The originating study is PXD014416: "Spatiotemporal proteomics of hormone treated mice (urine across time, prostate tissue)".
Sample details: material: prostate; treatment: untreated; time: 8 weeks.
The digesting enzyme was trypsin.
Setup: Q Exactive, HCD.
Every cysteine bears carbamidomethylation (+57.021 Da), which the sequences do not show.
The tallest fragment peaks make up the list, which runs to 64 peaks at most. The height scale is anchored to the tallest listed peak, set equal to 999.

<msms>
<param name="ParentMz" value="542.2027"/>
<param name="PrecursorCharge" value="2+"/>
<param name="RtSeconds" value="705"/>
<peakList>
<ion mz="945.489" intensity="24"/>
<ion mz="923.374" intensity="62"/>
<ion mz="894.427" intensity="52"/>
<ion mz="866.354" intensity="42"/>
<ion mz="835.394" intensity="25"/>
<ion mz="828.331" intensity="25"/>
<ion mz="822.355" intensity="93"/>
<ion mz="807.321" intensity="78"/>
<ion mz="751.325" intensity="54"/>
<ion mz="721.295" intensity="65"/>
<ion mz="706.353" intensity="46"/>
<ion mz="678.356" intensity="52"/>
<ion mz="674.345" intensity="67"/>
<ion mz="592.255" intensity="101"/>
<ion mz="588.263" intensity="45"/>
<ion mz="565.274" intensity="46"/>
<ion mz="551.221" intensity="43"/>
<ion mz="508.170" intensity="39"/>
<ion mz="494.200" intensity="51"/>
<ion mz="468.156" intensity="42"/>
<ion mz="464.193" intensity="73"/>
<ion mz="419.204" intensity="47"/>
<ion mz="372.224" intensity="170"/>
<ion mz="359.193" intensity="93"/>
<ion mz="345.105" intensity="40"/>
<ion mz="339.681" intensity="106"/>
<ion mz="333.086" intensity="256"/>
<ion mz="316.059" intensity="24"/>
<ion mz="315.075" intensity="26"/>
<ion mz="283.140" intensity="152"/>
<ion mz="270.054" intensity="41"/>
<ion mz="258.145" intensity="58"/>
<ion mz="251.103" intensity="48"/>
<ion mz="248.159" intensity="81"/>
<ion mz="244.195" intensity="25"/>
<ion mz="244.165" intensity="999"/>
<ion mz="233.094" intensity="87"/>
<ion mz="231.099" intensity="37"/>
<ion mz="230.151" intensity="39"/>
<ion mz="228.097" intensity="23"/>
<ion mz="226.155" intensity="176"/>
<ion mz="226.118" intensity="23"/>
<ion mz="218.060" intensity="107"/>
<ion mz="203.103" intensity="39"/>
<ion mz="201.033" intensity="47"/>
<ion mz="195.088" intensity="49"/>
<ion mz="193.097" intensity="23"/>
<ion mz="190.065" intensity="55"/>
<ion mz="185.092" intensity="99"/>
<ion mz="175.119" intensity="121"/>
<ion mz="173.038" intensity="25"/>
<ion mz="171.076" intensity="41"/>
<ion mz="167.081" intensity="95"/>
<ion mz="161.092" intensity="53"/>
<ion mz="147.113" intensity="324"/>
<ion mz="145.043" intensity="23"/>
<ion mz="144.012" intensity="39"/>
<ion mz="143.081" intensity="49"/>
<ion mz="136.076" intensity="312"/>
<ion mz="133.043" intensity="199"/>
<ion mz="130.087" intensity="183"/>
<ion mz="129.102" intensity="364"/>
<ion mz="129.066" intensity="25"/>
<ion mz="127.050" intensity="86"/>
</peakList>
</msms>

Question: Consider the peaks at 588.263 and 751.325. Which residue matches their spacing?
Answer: Delta = 163.062; match: tyrosine (Y) (residue mass 163.063).

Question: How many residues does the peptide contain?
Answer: The peptide is 9 residues long.

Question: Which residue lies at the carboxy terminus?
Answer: Lysine, K.

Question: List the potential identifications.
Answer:
1) CGDYNDDPK: very high, 99%

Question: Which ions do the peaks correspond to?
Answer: {"129.102": "y1-H2O", "130.087": "y1-NH3", "133.043": "a1", "136.076": "imm. Y", "147.113": "y1", "190.065": "a2", "218.060": "b2", "226.155": "y2-H2O", "244.165": "y2", "315.075": "b3-H2O", "333.086": "b3", "345.105": "internal-NDD", "359.193": "y3", "508.170": "internal-DYND", "588.263": "y5", "751.325": "y6", "866.354": "y7", "923.374": "y8"}

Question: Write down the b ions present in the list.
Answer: b2 and b3.

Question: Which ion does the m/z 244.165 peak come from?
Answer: m/z 244.165, ion y2, the last 2 residues (PK), charge 1+.

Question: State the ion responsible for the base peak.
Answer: The peak at m/z 244.165 belongs to y2, i.e. the last 2 residues (PK), charge 1+.

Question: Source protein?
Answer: Mucin-2 (Fcgbpl1, E9PVG8), residues 972 to 980.